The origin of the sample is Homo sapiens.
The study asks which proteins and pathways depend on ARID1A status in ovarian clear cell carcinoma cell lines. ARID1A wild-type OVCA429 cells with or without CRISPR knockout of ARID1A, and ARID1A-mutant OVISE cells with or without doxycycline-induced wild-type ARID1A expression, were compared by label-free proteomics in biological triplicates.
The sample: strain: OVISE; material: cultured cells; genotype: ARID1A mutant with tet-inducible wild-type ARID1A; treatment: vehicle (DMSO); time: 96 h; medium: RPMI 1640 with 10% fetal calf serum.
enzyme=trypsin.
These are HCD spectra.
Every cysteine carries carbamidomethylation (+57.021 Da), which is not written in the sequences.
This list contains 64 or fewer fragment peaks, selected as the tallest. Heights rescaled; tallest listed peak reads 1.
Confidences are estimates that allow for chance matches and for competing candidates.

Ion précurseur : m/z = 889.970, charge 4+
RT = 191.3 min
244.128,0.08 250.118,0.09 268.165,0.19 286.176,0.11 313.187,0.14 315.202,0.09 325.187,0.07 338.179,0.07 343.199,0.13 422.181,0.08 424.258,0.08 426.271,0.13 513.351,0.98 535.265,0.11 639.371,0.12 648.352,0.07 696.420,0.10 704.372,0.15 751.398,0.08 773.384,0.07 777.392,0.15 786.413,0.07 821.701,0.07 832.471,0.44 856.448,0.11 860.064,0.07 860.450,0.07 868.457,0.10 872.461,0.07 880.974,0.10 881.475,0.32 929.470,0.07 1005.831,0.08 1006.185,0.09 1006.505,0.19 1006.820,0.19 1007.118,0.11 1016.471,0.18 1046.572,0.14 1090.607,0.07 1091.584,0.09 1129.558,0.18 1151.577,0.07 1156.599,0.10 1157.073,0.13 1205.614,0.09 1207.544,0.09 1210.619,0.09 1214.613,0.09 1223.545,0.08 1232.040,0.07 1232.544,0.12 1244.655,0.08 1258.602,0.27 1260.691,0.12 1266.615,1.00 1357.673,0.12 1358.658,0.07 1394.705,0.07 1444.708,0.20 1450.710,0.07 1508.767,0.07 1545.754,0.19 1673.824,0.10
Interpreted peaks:
- 696.420: y6
- 856.448: y7
- 1016.471: y8
- 1129.558: y9
- 1258.602: y10
- 1357.673: y11
- 1444.708: y12
- 1545.754: y13
- 773.384: y13^2
- 1673.824: y14
- 929.470: y16^2
- 1156.599: y21^2
- 1005.831: y28^3
- 286.176: b3
- 268.165: b3-H2O
- 424.258: b5-H2O
- 1091.584: b23-NH3^2
- 1205.614: b25-NH3^2
- 1450.710: b29-NH3^2
- 244.128: int SVG
- 313.187: int ALQ
- 325.187: int LQT-H2O
- 343.199: int LQT
Top hit: VVSVGVPVAHALDPASQAALQTSVELCCGTHLLR as its M+1 isotope
Posterior probability: 70%
Competing matches: VVSVGVPVAHALDPASQ[Deamidated]AALQTSVELCCGTHLLR (20%)
Either deamidation, or the instrument picked a heavier isotope.
Protein's organism: Homo sapiens; Neutral mass: 3555.851 Da (M+1 peak)